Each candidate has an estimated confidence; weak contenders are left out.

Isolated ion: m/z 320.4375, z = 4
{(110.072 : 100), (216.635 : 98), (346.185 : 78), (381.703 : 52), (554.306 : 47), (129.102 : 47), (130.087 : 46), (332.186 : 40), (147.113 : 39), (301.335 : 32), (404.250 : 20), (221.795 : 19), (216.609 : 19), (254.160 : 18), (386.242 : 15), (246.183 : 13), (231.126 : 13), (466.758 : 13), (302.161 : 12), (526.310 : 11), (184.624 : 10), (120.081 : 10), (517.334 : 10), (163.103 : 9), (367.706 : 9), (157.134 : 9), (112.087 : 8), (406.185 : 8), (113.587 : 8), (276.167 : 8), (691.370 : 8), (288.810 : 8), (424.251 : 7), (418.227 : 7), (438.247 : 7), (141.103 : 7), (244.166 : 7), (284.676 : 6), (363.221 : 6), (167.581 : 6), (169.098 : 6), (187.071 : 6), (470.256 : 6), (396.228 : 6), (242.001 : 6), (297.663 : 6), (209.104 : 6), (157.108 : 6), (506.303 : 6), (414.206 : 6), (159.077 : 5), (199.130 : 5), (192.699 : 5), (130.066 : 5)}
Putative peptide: PRAASAHAIGTVK
Probability correct: 0.99
Elemental formula: C55H95N19O16
Matched intensity: 60%
Species: Mus musculus
Annotation:
{(110.072 : 100) immonium H, (216.635 : 98) unknown, (346.185 : 78) b7 2+, (381.703 : 52) b8 2+, (554.306 : 47) b6, (129.102 : 47) y1-H2O, (130.087 : 46) y1-NH3, (332.186 : 40) unknown, (147.113 : 39) y1, (301.335 : 32) unknown, (404.250 : 20) y4, (221.795 : 19) unknown, (216.609 : 19) unknown, (254.160 : 18) b2, (386.242 : 15) y4-H2O, (246.183 : 13) y2, (231.126 : 13) b7 3+, (466.758 : 13) b10 2+, (302.161 : 12) unknown, (526.310 : 11) a6, (184.624 : 10) unknown, (120.081 : 10) unknown, (517.334 : 10) y5, (163.103 : 9) b3 2+, (367.706 : 9) unknown, (157.134 : 9) unknown, (112.087 : 8) immonium R-NH3, (406.185 : 8) unknown, (113.587 : 8) unknown, (276.167 : 8) unknown, (691.370 : 8) b7, (288.810 : 8) unknown, (424.251 : 7) unknown, (418.227 : 7) unknown, (438.247 : 7) b9 2+, (141.103 : 7) unknown, (244.166 : 7) unknown, (284.676 : 6) unknown, (363.221 : 6) y7 2+, (167.581 : 6) unknown, (169.098 : 6) unknown, (187.071 : 6) unknown, (470.256 : 6) unknown, (396.228 : 6) b4, (242.001 : 6) unknown, (297.663 : 6) unknown, (209.104 : 6) internal AH, (157.108 : 6) unknown, (506.303 : 6) unknown, (414.206 : 6) unknown, (159.077 : 5) internal AS, (199.130 : 5) unknown, (192.699 : 5) unknown, (130.066 : 5) unknown}

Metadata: Sample origin: Mus musculus. The sample: strain: C57BL/10J; extract: SDS lysate, MED FASP LysC and trypsin digest. The sample was digested using trypsin. Spectra were acquired by HCD fragmentation; the instrument was Q Exactive HF.